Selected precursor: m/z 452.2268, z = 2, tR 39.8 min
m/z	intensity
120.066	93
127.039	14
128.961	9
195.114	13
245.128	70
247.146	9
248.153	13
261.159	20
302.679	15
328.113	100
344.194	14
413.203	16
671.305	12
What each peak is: 120.066 y(1), 245.128 b(2), 344.194 b(3), 671.305 b(6), 328.113 int(PDD)
Match: FPVPDDIT
Estimated confidence: 99%
Other possibilities: -
Mods: none; Molecular formula: C42H62N8O14; Explained intensity: 73%; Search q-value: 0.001; Termini: one end was not made by the enzyme

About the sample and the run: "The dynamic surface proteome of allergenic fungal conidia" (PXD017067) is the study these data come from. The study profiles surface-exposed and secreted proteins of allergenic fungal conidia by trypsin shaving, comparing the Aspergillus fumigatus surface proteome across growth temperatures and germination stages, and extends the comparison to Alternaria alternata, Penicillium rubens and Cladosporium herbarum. Sample details: material: resting conidia. Proteins were subjected to digestion with trypsin. Tandem mass spectra were obtained on Q Exactive.